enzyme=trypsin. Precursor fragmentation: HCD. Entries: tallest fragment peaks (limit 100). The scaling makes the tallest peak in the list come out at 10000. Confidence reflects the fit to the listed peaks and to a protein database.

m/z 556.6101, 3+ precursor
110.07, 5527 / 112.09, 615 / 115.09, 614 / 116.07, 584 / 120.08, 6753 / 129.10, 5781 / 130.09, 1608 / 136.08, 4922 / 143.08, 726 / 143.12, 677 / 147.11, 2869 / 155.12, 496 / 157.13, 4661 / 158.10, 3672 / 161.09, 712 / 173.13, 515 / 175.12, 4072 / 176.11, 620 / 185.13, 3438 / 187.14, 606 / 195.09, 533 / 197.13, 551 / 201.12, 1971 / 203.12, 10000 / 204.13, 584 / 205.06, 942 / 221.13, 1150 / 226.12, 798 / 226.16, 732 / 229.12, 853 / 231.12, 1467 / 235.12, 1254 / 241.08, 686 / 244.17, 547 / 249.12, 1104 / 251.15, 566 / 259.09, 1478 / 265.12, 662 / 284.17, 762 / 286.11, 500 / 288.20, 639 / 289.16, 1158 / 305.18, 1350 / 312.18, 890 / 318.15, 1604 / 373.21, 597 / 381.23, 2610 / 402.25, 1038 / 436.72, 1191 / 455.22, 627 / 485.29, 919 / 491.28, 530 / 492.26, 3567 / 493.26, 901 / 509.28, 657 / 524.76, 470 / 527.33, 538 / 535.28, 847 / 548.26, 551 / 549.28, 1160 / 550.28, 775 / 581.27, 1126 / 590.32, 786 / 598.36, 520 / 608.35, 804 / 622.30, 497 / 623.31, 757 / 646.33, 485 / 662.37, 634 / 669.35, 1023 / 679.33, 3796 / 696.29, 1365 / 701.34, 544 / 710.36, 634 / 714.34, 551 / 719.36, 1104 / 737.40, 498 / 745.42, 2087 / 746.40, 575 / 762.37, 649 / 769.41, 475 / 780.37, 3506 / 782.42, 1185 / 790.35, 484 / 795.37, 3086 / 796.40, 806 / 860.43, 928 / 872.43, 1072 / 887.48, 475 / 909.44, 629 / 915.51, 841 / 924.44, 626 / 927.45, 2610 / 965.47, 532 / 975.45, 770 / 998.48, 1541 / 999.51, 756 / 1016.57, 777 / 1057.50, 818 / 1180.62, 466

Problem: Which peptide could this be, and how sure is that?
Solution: MVEEYTGLHVQPHK
Chance of being right: 99%

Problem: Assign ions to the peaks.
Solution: immonium H 110.07, y1-18 129.10, y1-17 130.09, immonium Y 136.08, y1 147.11, a2 203.12, b2 231.12, y2 284.17, y6^2 373.21, y3 381.23, y4-18 491.28, y4-17 492.26, y4 509.28, y10^2 590.32, y5 608.35, y11-17^2 646.33, y12-18^2 710.36, y12^2 719.36, y6 745.42, y8 915.51, y9 1016.57
Another precursor seems to contribute: LAFTGSTETGK [z=2] - b2 185.13, y3 305.18, y6 622.30, y7 679.33, y8 780.37, y9 927.45, y10 998.48